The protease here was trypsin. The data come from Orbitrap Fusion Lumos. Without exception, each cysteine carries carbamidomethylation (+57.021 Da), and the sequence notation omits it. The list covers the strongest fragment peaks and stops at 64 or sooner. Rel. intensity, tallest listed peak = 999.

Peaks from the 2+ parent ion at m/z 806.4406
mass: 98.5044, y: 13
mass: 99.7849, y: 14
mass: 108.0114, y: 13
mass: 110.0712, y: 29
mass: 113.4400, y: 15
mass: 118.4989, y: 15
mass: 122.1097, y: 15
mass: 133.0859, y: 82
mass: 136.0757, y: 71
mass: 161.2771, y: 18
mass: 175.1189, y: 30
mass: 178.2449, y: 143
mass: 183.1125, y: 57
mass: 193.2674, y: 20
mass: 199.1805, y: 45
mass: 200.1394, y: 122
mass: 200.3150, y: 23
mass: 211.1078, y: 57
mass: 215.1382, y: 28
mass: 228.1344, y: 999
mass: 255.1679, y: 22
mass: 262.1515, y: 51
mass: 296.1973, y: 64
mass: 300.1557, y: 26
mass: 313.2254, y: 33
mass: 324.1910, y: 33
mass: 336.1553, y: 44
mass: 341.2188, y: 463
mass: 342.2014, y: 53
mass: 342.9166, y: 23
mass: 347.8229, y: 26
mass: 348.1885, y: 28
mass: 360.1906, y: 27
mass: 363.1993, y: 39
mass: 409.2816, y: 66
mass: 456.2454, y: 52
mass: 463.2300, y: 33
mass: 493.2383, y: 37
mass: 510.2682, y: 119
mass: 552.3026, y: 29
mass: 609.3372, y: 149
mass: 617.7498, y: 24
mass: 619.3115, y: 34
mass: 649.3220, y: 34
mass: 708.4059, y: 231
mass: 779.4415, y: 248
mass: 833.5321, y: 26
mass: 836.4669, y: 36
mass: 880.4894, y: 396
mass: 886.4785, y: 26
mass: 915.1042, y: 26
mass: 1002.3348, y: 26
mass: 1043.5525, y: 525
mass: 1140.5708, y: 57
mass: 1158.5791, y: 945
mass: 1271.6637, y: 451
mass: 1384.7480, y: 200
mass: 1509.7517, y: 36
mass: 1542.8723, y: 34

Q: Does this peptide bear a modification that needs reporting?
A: None.

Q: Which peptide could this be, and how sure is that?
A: {"INLLDYTAVVFTSR": "very strong"}

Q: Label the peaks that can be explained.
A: {"y_1": 175.1189, "y_2": 262.1515, "y_3": 363.1993, "y_4": 510.2682, "y_5": 609.3372, "y_6": 708.4059, "y_7": 779.4415, "y_8": 880.4894, "y_9": 1043.5525, "y_10": 1158.5791, "y_11": 1271.6637, "y_12": 1384.7480, "b_2": 228.1344, "b_3": 341.2188, "y_4-NH3": 493.2383, "y_10-H2O": 1140.5708, "b_2-NH3": 211.1078, "b_3-NH3": 324.1910, "b_5-NH3": 552.3026, "a_2": 200.1394, "a_3": 313.2254, "int YTA": 336.1553, "int LLD": 342.2014, "int NLLD": 456.2454, "imm Y": 136.0757}

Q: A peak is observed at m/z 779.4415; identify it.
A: m/z 779.4415: y_7, the last 7 residues (AVVFTSR), charge 1+.

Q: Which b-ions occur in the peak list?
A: b2 and b3.

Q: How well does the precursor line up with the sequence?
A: Error in ppm: -0.1 (calculated m/z 806.4407).

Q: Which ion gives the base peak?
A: m/z 228.1344 is identified as b_2, representing the first 2 residues (IN), charge 1+.